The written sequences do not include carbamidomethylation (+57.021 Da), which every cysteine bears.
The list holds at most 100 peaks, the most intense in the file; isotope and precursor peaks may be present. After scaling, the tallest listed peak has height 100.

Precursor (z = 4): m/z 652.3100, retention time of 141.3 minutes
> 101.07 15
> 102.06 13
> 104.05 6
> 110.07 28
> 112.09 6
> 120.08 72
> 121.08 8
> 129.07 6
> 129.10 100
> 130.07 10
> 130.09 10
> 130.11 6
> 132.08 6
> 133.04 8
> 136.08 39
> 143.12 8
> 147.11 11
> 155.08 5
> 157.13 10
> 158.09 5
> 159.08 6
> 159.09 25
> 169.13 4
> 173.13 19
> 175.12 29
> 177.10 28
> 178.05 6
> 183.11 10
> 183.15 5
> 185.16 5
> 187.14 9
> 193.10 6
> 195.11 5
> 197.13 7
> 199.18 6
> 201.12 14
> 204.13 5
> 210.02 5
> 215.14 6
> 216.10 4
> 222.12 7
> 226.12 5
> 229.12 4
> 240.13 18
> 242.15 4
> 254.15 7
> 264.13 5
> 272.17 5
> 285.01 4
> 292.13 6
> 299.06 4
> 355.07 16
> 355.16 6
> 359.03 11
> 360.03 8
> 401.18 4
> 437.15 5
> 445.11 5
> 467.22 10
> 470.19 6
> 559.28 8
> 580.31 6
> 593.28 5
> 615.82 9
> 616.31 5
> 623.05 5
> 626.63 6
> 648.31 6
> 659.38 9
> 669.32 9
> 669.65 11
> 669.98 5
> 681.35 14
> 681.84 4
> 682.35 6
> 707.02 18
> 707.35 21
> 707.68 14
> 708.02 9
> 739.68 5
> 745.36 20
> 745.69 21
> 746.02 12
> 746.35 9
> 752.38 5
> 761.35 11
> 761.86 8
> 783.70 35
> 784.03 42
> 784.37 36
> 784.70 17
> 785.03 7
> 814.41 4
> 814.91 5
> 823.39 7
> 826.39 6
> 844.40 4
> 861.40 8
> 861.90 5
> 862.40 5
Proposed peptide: EKDDIQRAECMLQQAERLGCR
P(correct): 0.99
Also possible: none found
Modifications: only the fixed ones
Molecular formula: C103H176N36O37S3
Calculated mass: 2605.2159 Da
Intensity explained: 38%
Cleavages seen: 12 of 20
Species: Homo sapiens
Observed mass: 2605.211 Da
Peak labels: 784.03: y19^3 isotope; 784.37: y19^3 2nd isotope; 783.70: y19^3; 175.12: y1; 707.35: y17^3 isotope; 745.36: b12^2; 240.13: b2-H2O; 707.02: y17^3; 784.70: y19^3 3rd isotope; 101.07: Imm-Q; 707.68: y17^3 2nd isotope; 681.35: y11^2; 102.06: a1; 761.35: y12^2; 669.65: y16^3 isotope; 615.82: y10^2; 708.02: y17^3 3rd isotope; 669.32: y16^3; 861.40: y14^2; 761.86: y12^2 isotope; 559.28: y9^2; 133.04: Imm-C(cam); 470.19: b4-H2O; 826.39: y20^3; 104.05: Imm-M; 112.09: Imm-R-NH3; 355.16: b3-H2O; 626.63: y15^3; 861.90: y14^2 isotope; 264.13: y6^3; 669.98: y16^3 2nd isotope; 158.09: y1-NH3; 862.40: y14^2 2nd isotope; 844.40: y7-NH3

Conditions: The analysed material came from Homo sapiens. Recorded for this sample: material: peripheral blood mononuclear cells; treatment: inflammatory stimulation; extract: cytoplasmic protein fraction; method: Q Exactive, shotgun LC-MS/MS. Proteolysis: trypsin. Peptides were fragmented with HCD.